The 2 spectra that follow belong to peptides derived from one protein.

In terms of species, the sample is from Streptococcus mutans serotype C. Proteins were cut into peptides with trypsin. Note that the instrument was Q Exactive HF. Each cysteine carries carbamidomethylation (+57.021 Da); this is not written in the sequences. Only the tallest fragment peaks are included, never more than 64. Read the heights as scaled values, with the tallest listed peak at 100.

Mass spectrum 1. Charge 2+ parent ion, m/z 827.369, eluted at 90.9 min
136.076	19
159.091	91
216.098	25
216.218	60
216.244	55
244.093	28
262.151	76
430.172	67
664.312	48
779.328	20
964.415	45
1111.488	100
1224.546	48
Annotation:
mz,ion
262.151,y2
664.312,y6
779.328,y7
964.415,y9
1111.488,y10
244.093,b2
430.172,b3
216.098,a2
159.091,imm. W
Peptide call: NEWLFNADMGVDSR
ID confidence: confident, 99%

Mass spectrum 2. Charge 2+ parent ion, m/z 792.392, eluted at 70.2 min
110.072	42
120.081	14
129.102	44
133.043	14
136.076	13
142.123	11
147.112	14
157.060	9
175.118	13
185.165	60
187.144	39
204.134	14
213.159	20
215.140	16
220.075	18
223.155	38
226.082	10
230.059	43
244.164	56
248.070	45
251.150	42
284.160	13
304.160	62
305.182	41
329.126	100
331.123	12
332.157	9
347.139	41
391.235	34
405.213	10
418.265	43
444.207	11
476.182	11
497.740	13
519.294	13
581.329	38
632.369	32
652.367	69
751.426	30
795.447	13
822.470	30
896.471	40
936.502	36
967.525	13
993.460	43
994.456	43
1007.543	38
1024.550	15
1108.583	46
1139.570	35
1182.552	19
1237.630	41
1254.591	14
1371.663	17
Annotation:
mz,ion
147.112,y1
204.134,y2
305.182,y3
418.265,y4
581.329,y5
652.367,y6
751.426,y7
822.470,y8
936.502,y9
1007.543,y10
1108.583,y11
1237.630,y12
248.070,b2
347.139,b3
476.182,b4
129.102,y1-H2O
230.059,b2-H2O
329.126,b3-H2O
133.043,a1
220.075,a2
187.144,internal LT-CO
215.140,internal LT
405.213,internal AVAY
136.076,imm. Y
Peptide call: CSVETANAVAYLTGK
ID confidence: confident, 99%

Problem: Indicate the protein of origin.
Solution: Trk system potassium uptake protein TrkA (IGS65_000925, A0AAX1K3D4).

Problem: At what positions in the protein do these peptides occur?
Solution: CSVETANAVAYLTGK (62-76), NEWLFNADMGVDSR (105-118).

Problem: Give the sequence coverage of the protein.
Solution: Covered residues: 29/219 (13%).